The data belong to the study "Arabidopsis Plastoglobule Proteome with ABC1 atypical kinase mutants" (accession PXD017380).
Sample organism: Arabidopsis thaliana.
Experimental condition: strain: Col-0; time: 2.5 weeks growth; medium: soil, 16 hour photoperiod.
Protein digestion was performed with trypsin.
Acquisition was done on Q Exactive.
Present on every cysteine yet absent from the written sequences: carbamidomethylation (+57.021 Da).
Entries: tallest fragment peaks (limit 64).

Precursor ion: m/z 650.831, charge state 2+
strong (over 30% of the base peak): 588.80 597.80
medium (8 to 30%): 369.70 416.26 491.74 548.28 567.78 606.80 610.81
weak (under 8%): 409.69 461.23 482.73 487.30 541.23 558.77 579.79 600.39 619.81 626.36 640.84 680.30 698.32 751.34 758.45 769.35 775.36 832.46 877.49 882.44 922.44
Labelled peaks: 416.26 y3; 487.30 y4; 600.39 y5
Suggested sequence: [-17.0265]-QQMQAMLAIQR (confidence 90%)
Intensity explained: 6%; Cleavages seen: 3 of 10; Precursor neutral mass: 1299.647 Da; Order taken from the database: Q1-M6, I9-R11